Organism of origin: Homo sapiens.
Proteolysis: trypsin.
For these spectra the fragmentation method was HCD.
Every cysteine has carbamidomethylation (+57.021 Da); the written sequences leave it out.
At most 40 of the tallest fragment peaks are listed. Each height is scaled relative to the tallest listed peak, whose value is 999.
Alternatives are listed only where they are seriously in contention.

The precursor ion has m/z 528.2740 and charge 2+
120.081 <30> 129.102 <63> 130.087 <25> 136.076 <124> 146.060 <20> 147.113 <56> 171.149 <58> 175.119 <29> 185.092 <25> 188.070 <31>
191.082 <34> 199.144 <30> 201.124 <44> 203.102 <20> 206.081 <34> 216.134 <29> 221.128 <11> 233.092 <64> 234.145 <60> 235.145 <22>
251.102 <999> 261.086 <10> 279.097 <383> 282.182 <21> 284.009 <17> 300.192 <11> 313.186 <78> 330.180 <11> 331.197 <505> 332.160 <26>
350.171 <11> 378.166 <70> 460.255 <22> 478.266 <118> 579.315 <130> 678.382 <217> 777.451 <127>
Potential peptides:
1. DYVVTFPSK - 0.99
Theoretical neutral mass: 1054.5335 Da | Error: -0.1 ppm | Bond coverage: 7 of 8 | Source protein: DIS3-like exonuclease 1 (DIS3L, Q8TF46) | Residues the ladder does not order: D1-Y2
Labelled peaks:
Imm-F	120.081
y1-H2O	129.102
y1-NH3	130.087
Imm-Y	136.076
y1	147.113
internal-VV-CO	171.149
internal-PS	185.092
internal-VV	199.144
internal-VT	201.124
y2-H2O	216.134
y2	234.145
a2	251.102
b2-H2O	261.086
b2	279.097
internal-VVT-H2O	282.182
internal-VVT	300.192
y3-H2O	313.186
y3	331.197
internal-FPS	332.160
a3	350.171
b3	378.166
y4-H2O	460.255
y4	478.266
y5	579.315
y6	678.382
y7	777.451